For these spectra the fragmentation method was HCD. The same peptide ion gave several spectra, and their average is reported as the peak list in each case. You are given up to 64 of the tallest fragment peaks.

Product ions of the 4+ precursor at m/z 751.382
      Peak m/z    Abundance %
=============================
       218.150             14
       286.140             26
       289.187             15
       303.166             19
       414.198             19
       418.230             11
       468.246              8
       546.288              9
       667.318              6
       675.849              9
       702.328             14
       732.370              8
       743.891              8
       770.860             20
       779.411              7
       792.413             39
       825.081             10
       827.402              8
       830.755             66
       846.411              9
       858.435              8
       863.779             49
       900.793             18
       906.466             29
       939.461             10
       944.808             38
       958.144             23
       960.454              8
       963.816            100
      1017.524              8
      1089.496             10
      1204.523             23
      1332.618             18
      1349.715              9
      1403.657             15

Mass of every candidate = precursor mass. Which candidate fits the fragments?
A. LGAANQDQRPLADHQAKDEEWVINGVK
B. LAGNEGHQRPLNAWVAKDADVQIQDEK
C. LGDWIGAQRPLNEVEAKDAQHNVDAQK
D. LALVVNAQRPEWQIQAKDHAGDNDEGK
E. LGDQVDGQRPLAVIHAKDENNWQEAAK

The answer is E. The number of matched b and y ions is 5 for A, 2 for B, 5 for C, 1 for D and 24 for E.

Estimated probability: 99%
Annotation: y2 218.15, b3 286.14, y3 289.19, b4 414.20, y4 418.23, y5 546.29, y12(2+) 702.33, y6 732.37, y13(2+) 770.86, y21(3+) 792.41, y14(2+) 827.40, y22(3+) 830.76, y7 846.41, y23(3+) 863.78, y24(3+) 906.47, y25(3+) 944.81, y8 960.45, y26(3+) 963.82, y18(2+) 1017.52, y9 1089.50, y10 1204.52, y11 1332.62, b13 1349.72, y12 1403.66